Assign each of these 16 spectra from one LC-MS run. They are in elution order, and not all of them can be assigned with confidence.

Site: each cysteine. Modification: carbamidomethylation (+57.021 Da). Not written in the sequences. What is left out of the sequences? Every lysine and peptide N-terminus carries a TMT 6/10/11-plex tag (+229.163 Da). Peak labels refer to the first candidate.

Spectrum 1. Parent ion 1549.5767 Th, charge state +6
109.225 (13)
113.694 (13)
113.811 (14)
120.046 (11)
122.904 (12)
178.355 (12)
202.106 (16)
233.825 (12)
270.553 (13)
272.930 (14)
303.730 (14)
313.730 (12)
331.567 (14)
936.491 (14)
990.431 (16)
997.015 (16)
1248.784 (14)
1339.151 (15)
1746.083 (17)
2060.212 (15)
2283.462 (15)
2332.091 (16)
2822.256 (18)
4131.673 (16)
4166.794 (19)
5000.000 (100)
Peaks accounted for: no assignments
ID: none found

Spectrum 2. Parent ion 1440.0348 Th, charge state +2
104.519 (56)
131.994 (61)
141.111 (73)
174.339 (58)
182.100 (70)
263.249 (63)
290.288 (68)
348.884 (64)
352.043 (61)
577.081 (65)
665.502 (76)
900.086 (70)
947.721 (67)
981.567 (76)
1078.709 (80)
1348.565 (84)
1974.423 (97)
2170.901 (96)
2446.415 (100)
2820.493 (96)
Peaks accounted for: no assignments
ID: unidentified

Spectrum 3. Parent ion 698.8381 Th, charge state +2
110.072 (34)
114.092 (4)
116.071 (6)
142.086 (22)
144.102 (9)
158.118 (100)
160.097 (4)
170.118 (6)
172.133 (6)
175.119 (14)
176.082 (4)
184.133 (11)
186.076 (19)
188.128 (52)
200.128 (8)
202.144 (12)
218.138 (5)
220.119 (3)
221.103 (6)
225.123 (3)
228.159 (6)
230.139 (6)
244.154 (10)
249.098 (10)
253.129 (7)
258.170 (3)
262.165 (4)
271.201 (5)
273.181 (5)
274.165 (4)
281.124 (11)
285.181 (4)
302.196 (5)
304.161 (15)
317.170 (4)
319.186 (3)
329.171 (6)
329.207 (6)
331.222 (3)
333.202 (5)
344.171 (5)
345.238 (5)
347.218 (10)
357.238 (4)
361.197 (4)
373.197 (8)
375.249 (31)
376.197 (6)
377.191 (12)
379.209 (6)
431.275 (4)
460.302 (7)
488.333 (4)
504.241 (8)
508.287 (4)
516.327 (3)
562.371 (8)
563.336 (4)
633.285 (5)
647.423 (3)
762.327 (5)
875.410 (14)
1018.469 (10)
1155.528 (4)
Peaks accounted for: no assignments
ID: unassigned

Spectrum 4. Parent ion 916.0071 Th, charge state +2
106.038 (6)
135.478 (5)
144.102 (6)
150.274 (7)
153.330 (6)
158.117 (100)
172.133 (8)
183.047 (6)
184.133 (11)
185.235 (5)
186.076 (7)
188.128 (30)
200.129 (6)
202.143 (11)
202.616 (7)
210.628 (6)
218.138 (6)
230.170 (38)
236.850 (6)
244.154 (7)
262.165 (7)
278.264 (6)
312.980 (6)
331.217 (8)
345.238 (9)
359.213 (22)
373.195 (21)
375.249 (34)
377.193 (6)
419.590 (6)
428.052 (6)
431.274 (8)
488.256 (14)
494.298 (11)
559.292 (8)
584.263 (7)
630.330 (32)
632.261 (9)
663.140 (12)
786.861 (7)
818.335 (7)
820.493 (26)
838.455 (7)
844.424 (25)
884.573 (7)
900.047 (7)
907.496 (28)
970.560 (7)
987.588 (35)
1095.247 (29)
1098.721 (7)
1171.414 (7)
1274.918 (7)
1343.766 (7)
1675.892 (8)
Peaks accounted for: {"cleaved tag": 230.170, "y6": 987.588, "b4": 630.330, "p-NH3++": 907.496, "b6": 844.424, "b1": 359.213, "b2": 488.256, "y6++": 494.298, "b3": 559.292, "a1": 331.217, "y6-NH3": 970.560, "y10": 1343.766}
ID: EEAAVDAQQQKR [0.90]
Error: -0.3 ppm
Share of listed intensity explained: 32%

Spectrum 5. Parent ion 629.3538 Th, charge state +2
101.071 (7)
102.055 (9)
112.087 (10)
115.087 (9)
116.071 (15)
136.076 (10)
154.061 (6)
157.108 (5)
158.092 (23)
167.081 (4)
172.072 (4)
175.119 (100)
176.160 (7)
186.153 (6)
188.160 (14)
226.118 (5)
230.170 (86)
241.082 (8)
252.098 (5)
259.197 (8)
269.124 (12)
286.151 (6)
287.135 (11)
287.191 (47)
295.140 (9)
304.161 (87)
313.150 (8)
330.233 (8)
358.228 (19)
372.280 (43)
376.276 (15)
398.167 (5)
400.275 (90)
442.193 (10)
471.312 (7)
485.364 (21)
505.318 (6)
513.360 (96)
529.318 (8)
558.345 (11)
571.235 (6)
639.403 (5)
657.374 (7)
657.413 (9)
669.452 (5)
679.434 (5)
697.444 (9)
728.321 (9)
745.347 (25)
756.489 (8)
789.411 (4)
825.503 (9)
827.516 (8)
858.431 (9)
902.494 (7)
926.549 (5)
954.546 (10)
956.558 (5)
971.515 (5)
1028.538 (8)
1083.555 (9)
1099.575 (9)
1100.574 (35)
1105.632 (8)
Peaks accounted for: {"y1": 175.119, "b3": 513.360, "b2": 400.275, "y2": 304.161, "cleaved tag": 230.170, "b1": 287.191, "a2": 372.280, "y6": 745.347, "y1-NH3": 158.092, "a3": 485.364, "y2-NH3": 287.135, "int PSQE": 442.193, "b7": 954.546, "R-NH3 immonium": 112.087, "b5": 697.444, "b6": 825.503, "E immonium": 102.055, "int PSQ-H2O": 295.140, "y6-NH3": 728.321, "y7": 858.431, "a1": 259.197, "int PSQ": 313.150, "Q immonium": 101.071, "int PSQEE": 571.235, "y2-H2O": 286.151, "b5-H2O": 679.434, "a7": 926.549, "y1-H2O": 157.108, "y8": 971.515, "a5": 669.452}
ID: GLLPSQEER [0.99]
Error: +0.2 ppm
Share of listed intensity explained: 72%

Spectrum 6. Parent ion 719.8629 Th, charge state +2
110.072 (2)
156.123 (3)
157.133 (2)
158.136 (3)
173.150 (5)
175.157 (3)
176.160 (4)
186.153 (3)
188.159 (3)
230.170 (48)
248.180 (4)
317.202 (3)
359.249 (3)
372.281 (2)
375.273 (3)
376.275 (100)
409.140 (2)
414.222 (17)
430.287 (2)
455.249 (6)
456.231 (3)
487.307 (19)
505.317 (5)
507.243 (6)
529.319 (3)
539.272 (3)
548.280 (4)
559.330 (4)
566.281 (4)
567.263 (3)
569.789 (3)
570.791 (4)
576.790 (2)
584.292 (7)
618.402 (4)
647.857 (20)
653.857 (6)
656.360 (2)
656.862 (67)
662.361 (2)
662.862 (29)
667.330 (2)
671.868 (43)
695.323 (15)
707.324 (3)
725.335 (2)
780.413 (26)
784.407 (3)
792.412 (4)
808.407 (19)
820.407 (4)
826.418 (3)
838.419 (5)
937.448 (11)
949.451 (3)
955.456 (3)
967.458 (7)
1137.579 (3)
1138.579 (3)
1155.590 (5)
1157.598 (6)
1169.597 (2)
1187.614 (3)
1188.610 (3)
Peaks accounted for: no assignments
ID: no peptide assigned

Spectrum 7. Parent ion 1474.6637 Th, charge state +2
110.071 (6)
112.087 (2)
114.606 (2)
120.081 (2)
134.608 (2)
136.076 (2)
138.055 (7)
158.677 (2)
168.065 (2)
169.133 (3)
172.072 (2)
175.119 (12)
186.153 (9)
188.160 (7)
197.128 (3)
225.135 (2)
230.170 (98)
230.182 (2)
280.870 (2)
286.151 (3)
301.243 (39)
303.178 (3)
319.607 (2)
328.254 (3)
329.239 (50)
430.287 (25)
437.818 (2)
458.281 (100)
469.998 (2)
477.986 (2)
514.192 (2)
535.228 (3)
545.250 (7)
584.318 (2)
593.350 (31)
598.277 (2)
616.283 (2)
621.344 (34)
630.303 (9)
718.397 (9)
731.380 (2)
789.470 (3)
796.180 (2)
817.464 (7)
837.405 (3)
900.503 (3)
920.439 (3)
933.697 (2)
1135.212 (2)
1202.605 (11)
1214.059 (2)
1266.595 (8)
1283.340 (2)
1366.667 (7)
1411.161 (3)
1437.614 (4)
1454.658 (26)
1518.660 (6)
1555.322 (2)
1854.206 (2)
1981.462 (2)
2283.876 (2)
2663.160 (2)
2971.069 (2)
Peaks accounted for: {"b2": 458.281, "cleaved tag": 230.170, "b1": 329.239, "a1": 301.243, "b3": 621.344, "a3": 593.350, "y12-CH4SO": 1454.658, "a2": 430.287, "y1": 175.119, "b4": 718.397, "b10-CH4SO": 1366.667, "b5": 817.464, "y12": 1518.660, "H immonium": 110.071, "int PV": 197.128, "y2-NH3": 286.151, "y7-CH4SO": 920.439, "y6": 837.405, "b6-CH4SO": 900.503, "int PV-CO": 169.133, "int PENGH": 535.228, "y2": 303.178, "a5": 789.470, "Y immonium": 136.076, "R-NH3 immonium": 112.087, "int NG": 172.072, "F immonium": 120.081}
ID: VEYPVM(ox)YSTDPENGHM(ox)FNCIQR [0.90]
Error: -0.5 ppm
Share of listed intensity explained: 80%

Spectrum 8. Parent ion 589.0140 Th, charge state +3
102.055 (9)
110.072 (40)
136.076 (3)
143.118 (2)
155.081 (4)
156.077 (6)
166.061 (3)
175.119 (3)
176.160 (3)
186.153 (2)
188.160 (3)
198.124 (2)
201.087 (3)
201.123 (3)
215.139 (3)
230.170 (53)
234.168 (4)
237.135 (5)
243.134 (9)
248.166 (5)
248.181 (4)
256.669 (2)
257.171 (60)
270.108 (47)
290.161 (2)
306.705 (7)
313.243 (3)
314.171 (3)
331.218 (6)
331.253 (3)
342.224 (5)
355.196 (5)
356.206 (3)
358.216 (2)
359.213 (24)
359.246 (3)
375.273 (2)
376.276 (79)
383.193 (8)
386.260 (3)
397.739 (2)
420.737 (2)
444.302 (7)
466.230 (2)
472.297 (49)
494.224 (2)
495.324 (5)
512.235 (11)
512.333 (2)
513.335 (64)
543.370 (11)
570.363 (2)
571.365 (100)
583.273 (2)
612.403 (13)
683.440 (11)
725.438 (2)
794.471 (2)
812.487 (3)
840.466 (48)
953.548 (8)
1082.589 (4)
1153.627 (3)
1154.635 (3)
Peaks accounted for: {"b3": 571.365, "y1": 376.276, "y2": 513.335, "y2++": 257.171, "cleaved tag": 230.170, "b2": 472.297, "b6": 840.466, "int PGD": 270.108, "H immonium": 110.072, "b1": 359.213, "y3": 612.403, "y4": 683.440, "int PGDLE": 512.235, "a3": 543.370, "E immonium": 102.055, "int LE": 243.134, "b7": 953.548, "int PGDL": 383.193, "y3++": 306.705, "a2": 444.302, "a1": 331.218, "y2-H2O": 495.324, "y4++": 342.224, "int VH": 237.135, "b8": 1082.589, "int PG": 155.081, "int LEA": 314.171, "b9 M+1": 1154.635, "y1-NH3": 359.246, "y5": 812.487, "int LE-CO": 215.139, "b9": 1153.627, "int EA": 201.087, "y5-H2O++": 397.739, "b5": 725.438, "y5-H2O": 794.471, "int PGDLEA": 583.273}
ID: ELVPGDLEAVHK [0.99]
Error: +0.8 ppm
Share of listed intensity explained: 90%

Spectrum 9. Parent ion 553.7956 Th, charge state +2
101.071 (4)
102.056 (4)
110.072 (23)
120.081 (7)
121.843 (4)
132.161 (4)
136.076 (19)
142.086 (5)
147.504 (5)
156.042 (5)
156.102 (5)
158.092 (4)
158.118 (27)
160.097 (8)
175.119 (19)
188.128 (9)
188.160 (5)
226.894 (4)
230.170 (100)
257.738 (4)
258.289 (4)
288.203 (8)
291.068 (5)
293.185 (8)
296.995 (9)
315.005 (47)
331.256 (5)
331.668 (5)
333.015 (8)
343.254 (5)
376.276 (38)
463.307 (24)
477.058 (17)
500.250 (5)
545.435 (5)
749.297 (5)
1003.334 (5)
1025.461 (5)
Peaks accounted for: no assignments
ID: none found

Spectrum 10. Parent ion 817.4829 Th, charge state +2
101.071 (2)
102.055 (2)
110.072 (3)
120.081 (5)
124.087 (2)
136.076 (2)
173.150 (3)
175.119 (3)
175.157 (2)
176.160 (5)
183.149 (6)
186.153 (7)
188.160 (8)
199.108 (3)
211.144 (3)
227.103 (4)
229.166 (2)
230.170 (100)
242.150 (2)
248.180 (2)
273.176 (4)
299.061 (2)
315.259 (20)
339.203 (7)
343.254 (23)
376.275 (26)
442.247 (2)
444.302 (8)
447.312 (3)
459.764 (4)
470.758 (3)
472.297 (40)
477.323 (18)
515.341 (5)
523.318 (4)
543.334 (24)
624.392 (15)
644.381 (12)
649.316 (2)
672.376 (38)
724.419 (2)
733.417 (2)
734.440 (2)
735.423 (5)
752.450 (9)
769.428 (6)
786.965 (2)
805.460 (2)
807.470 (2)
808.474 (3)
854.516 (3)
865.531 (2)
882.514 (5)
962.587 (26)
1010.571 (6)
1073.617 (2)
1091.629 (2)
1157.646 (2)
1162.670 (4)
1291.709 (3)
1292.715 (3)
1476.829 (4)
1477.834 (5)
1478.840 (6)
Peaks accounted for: {"cleaved tag": 230.170, "b2": 472.297, "b4": 672.376, "y1": 376.275, "y6": 962.587, "b3": 543.334, "b1": 343.254, "a1": 315.259, "y2": 477.323, "y3": 624.392, "a4": 644.381, "y4": 752.450, "a2": 444.302, "int PIQ": 339.203, "int PI-CO": 183.149, "b7": 1010.571, "b5": 769.428, "F immonium": 120.081, "a3": 515.341, "b6": 882.514, "y4-NH3": 735.423, "int EP": 227.103, "y8": 1162.670, "y9 M+1": 1292.715, "y9": 1291.709, "int PI": 211.144, "a6": 854.516, "p-H2O++": 808.474, "int EP-CO": 199.108, "y4-H2O": 734.440, "Q immonium": 101.071, "y5": 865.531, "y7": 1091.629, "b8": 1157.646, "y7-H2O": 1073.617, "E immonium": 102.055, "int IQ": 242.150}
ID: IEAEPIQFTK [0.99]
Error: +1.2 ppm
Share of listed intensity explained: 83%

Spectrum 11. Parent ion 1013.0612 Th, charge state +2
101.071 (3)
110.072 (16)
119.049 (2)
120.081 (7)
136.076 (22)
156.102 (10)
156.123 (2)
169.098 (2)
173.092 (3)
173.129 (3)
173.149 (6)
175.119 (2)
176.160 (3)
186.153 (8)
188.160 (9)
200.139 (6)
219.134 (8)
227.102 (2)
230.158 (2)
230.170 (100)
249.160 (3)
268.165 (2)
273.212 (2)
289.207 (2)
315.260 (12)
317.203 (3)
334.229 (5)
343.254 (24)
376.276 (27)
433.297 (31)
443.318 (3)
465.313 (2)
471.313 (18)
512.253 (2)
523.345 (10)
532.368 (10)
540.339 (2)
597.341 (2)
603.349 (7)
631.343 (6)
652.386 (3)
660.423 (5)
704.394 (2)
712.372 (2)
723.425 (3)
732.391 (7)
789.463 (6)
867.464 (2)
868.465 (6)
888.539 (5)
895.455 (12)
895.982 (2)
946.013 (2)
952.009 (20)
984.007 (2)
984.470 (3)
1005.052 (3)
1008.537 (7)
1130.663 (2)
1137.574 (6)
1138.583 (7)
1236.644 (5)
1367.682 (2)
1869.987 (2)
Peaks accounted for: {"cleaved tag": 230.170, "y2": 433.297, "y1": 376.276, "b1": 343.254, "Y immonium": 136.076, "b2": 471.313, "a1": 315.260, "b5": 895.455, "y3": 532.368, "b4": 732.391, "a3": 603.349, "b7 M+1": 1138.583, "b6": 1008.537, "b3": 631.343, "b7": 1137.574, "y5": 789.463, "b8": 1236.644, "y4": 660.423, "y6": 888.539, "a2": 443.318, "Q immonium": 101.071, "a4": 704.394, "a5": 867.464, "y8": 1130.663}
ID: LQCTYIEVEQVGK [0.99]
Error: +3.0 ppm
Share of listed intensity explained: 66%

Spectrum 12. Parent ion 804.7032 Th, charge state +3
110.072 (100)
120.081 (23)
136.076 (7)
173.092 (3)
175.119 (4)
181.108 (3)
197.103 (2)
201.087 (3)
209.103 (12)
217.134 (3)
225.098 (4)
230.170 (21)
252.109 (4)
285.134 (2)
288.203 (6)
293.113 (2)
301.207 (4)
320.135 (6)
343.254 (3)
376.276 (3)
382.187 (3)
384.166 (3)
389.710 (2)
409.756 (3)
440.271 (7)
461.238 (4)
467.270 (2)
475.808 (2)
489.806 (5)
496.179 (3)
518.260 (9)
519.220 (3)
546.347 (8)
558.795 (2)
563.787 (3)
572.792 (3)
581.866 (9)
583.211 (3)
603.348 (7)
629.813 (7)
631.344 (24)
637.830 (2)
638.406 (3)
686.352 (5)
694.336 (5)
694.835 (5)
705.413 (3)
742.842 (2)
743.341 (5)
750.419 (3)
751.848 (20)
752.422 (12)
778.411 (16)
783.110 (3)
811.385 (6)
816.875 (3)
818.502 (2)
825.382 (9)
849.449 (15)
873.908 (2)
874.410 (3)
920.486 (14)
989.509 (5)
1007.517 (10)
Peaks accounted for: {"H immonium": 110.072, "b4": 631.344, "F immonium": 120.081, "cleaved tag": 230.170, "b12++": 751.848, "b5": 778.411, "b6": 849.449, "b7": 920.486, "int HA": 209.103, "b8": 1007.517, "b3": 518.260, "b13++": 825.382, "a4": 603.348, "Y immonium": 136.076, "b10++": 629.813, "b12-NH3++": 743.341, "b11++ M+1": 694.835, "b11++": 694.336, "b8-H2O": 989.509, "int HN": 252.109, "b2": 461.238, "b1": 301.207, "int SH": 225.098, "int AE": 201.087, "int HA-CO": 181.108, "int PFH": 382.187, "int AE-CO": 173.092, "int HNED": 496.179, "b14++ M+1": 874.410, "b9-H2O++": 563.787, "b9++": 572.792, "a5": 750.419, "y4": 519.220, "b13-NH3++": 816.875, "b12-H2O++": 742.842, "y2-H2O": 293.113, "b14++": 873.908, "int FH": 285.134, "int SH-CO": 197.103}
ID: ACGLFAASHNEDFPFHAEY [0.99]
Error: +1.4 ppm
Share of listed intensity explained: 78%

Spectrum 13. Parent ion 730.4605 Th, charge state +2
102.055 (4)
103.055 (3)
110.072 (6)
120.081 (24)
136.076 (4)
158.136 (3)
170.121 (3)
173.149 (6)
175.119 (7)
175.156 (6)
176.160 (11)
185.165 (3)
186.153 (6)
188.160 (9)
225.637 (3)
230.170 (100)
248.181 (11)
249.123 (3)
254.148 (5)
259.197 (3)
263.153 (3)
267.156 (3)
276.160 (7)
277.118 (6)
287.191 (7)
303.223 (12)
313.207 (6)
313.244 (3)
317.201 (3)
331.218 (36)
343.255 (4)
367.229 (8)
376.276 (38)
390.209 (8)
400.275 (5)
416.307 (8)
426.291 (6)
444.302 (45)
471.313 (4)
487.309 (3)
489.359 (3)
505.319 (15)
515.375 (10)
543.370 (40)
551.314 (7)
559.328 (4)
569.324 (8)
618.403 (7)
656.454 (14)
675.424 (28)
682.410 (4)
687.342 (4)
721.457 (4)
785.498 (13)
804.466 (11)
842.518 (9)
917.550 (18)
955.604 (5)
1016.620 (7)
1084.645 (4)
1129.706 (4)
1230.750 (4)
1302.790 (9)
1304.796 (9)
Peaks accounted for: {"cleaved tag": 230.170, "b2": 444.302, "b3": 543.370, "y1": 376.276, "b1": 331.218, "y4": 675.424, "y6": 917.550, "y2": 505.319, "b4": 656.454, "b5": 785.498, "a1": 303.223, "y5": 804.466, "a3": 515.375, "b6": 842.518, "a2": 416.307, "y3": 618.403, "y7": 1016.620, "b2-H2O": 426.291, "b7": 955.604, "y8": 1129.706, "p-H2O++": 721.457, "b8": 1084.645, "E immonium": 102.055, "y2-H2O": 487.309}
ID: TLVLEGLEK [0.99]
Error: +0.1 ppm
Share of listed intensity explained: 65%

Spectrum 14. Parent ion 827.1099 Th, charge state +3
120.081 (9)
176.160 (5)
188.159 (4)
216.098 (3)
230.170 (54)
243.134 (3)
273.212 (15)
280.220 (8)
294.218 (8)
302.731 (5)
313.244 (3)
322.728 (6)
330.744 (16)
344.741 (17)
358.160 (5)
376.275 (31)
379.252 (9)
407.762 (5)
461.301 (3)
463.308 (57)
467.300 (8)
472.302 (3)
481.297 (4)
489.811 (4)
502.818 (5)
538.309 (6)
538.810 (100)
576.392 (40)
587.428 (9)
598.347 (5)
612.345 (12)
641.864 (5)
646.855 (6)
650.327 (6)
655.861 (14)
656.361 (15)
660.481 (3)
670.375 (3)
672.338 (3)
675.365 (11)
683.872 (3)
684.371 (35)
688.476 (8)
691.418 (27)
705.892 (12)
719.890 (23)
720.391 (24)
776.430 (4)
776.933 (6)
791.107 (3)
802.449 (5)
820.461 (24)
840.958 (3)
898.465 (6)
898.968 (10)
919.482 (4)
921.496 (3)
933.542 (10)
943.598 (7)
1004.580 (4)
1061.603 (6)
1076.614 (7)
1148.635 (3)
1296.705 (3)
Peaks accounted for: no assignments
ID: not identified

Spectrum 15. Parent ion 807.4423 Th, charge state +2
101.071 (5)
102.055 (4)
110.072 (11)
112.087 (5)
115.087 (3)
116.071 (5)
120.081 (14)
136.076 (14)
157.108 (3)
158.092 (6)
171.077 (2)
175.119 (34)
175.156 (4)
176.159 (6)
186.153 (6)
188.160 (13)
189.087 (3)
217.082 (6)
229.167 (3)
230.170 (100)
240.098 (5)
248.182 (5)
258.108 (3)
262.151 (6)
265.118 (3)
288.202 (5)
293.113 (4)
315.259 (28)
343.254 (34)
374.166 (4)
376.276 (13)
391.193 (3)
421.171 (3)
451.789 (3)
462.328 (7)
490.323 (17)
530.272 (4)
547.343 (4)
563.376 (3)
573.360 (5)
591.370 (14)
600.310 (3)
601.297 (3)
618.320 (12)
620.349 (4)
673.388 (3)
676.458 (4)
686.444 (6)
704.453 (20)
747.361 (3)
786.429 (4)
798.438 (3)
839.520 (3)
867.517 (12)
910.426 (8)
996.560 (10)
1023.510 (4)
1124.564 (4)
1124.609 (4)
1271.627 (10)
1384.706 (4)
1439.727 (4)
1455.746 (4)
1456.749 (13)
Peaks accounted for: {"cleaved tag": 230.170, "b1": 343.254, "y1": 175.119, "a1": 315.259, "b4": 704.453, "b2": 490.323, "b3": 591.370, "Y immonium": 136.076, "F immonium": 120.081, "y5": 618.320, "b5": 867.517, "y10": 1271.627, "b6": 996.560, "y7": 910.426, "a2": 462.328, "b4-H2O": 686.444, "int SE": 217.082, "y1-NH3": 158.092, "R-NH3 immonium": 112.087, "b3-H2O": 573.360, "int EQ-H2O": 240.098, "Q immonium": 101.071, "int YE": 293.113, "y9": 1124.564, "y3-NH3": 374.166, "b7": 1124.609, "y8": 1023.510, "E immonium": 102.055, "a4": 676.458, "int YEQ": 421.171, "y6": 747.361, "int SE-CO": 189.087, "p-H2O++": 798.438, "a3": 563.376, "y5-NH3": 601.297, "y5-H2O": 600.310, "int EQ": 258.108, "a5": 839.520, "int YE-CO": 265.118, "y3": 391.193, "y1-H2O": 157.108}
ID: LFTLYEQVSER [0.99]
Error: +2.3 ppm
Share of listed intensity explained: 78%

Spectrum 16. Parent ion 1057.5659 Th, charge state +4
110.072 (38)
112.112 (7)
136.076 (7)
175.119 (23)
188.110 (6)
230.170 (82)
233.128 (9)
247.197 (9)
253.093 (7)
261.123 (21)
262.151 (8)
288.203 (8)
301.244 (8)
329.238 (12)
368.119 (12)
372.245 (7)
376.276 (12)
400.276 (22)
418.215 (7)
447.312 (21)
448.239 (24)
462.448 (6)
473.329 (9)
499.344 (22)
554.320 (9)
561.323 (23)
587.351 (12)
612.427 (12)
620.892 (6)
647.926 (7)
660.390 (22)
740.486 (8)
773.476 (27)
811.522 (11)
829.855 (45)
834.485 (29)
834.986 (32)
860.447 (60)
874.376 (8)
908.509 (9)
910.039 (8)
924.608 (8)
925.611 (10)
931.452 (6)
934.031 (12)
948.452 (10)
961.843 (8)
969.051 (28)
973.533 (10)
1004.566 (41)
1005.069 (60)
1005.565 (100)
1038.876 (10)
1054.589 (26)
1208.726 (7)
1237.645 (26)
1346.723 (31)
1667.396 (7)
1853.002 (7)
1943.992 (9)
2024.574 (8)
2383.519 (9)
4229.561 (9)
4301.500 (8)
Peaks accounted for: {"b18++ M+2": 1005.565, "cleaved tag": 230.170, "y8": 860.447, "b18++ M+1": 1005.069, "b18++": 1004.566, "H immonium": 110.072, "b14++ M+1": 834.986, "y12": 1346.723, "b14++": 834.485, "b17++": 969.051, "y1": 175.119, "b2": 400.276, "b3": 499.344, "b1": 329.238, "b4": 612.427, "int HDD": 368.119, "b6": 811.522, "y9": 973.533, "a1": 301.244, "b5": 740.486, "b7": 924.608, "y2": 262.151, "Y immonium": 136.076}
ID: VAVLQALASTVNRDPTAAPYVFHDDPYLIPTSALESR [0.90]
Error: +3.1 ppm
Share of listed intensity explained: 57%

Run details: The sample was taken from Mus musculus. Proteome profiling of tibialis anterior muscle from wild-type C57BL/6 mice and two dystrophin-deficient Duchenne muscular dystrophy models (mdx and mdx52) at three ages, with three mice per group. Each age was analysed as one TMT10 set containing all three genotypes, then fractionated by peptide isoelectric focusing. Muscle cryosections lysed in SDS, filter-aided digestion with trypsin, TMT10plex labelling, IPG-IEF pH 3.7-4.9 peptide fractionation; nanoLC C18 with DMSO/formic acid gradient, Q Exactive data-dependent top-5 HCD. Recorded for this sample: strain: C57BL/6 background; material: tibialis anterior muscle; health: mixed: healthy and Duchenne muscular dystrophy models; multiplexed genotypes: wild type, mdx, mdx52 (3 mice each); fraction: IEF fraction 55. The protease used was trypsin. Fragmentation was carried out by HCD, with Q Exactive as the instrument.